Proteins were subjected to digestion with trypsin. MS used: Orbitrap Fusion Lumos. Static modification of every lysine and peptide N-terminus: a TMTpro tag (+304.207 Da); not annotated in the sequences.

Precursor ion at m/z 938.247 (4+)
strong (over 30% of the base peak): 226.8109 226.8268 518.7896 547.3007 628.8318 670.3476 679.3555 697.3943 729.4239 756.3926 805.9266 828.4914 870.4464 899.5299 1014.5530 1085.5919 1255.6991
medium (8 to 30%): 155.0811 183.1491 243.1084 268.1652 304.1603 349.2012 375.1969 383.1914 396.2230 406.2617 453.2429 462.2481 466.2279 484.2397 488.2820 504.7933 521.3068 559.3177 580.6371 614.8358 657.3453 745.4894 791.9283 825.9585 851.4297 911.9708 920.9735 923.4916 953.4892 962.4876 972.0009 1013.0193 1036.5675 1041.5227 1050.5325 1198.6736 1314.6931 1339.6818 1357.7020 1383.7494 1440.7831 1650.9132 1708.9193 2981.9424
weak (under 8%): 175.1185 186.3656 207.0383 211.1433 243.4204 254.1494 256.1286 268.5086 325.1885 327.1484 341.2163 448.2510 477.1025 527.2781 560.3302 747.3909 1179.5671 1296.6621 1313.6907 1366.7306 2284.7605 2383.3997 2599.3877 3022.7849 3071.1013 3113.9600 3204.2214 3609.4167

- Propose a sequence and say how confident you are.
  TPGHPEIGYTPGVETTTGPLGQGLAN[Deamidated]AVGLAIAER, 0.99

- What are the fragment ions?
  1085.5919 = y11+; 679.3555 = b10++; 697.3943 = b4+; 1014.5530 = y10+; 729.4239 = y7+; 670.3476 = b10-H2O++; 828.4914 = y8+; 1255.6991 = y13+; 899.5299 = y9+; 805.9266 = b13++; 756.3926 = b12++; 870.4464 = b14++; 628.8318 = b9++; 547.3007 = b8++; 518.7896 = b7++; 375.1969 = y3+; 1041.5227 = b18-H2O++; 1357.7020 = b10+; 462.2481 = b6++; 559.3177 = y5+; 1440.7831 = y15+; 406.2617 = b1+; 488.2820 = y4+; 1050.5325 = b18++; 911.9708 = b15-H2O++; 1036.5675 = b7+; 920.9735 = b15++; 1198.6736 = y12+; 962.4876 = b16-H2O++; 1650.9132 = y17+; 155.0811 = int PG; 825.9585 = y17++; 383.1914 = int PGVE; 1013.0193 = b17-H2O++; 484.2397 = int PGVET; 396.2230 = int PLGQ; 349.2012 = b4++; 453.2429 = b6-H2O++; 923.4916 = b6+; 183.1491 = int PL-CO; 1339.6818 = b10-H2O+; 1383.7494 = y14+; 304.1603 = y2+; 268.1652 = int GPL; 243.1084 = int GQG; 211.1433 = int PL; 560.3302 = b3+; 325.1885 = int GPLG; 254.1494 = int PGV; 256.1286 = int TPG; 1366.7306 = y14-NH3+; 175.1185 = y1+; 747.3909 = b12-H2O++; 341.2163 = int AVGL

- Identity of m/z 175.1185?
  The m/z 175.1185 peak is y1+, meaning the last residue (R), charge 1+.